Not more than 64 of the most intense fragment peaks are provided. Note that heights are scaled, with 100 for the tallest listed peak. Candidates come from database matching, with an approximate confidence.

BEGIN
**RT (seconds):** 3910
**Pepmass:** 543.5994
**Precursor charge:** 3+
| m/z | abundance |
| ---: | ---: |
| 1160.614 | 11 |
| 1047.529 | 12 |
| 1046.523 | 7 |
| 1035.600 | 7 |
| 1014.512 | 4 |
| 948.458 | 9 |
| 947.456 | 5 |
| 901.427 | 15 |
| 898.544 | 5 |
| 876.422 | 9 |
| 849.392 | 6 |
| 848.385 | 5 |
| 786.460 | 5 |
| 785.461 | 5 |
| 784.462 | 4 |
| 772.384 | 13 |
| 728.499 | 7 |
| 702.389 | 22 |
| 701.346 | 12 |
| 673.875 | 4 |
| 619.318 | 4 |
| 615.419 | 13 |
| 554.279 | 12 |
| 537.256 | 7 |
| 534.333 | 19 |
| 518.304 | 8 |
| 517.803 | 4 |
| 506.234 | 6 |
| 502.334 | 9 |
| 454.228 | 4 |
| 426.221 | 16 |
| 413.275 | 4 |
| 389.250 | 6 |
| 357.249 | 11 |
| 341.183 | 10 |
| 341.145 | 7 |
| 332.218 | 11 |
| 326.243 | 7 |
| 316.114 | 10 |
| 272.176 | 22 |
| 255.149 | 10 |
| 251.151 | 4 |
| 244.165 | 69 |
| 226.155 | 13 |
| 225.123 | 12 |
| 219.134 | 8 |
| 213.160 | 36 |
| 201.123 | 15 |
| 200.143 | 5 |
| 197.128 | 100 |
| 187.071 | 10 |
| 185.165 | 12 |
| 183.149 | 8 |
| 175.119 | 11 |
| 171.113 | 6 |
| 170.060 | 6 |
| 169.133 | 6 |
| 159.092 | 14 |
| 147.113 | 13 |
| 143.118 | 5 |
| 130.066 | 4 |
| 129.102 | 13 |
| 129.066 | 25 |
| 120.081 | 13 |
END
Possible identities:
  WIGEEIEAFQGGHR	almost certain
Modified residues: none
Calculated mass: 1627.7743 Da
Intensity explained: 18%
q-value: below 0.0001
Protein: DNA 3'-5' helicase (Pden_4295, A1BA15)
Location: 364-377
Species: Paracoccus denitrificans
Neutral mass: 1627.776 Da
Order not fixed by the main ion series: W1-E5, G11-H13
Assigned peaks:
* 175.119 = y1
* 426.221 = y4
* 554.279 = y5
* 701.346 = y6
* 772.384 = y7
* 901.427 = y8
* 1014.512 = y9
* 537.256 = y5-17
* 272.176 = a2
* 120.081 = immonium F
* 159.092 = immonium W

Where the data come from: The sample originates from Paracoccus denitrificans SD1. Sample details: material: cells. The digesting enzyme was trypsin. Instrument: Orbitrap Exploris 480; fragmentation: HCD.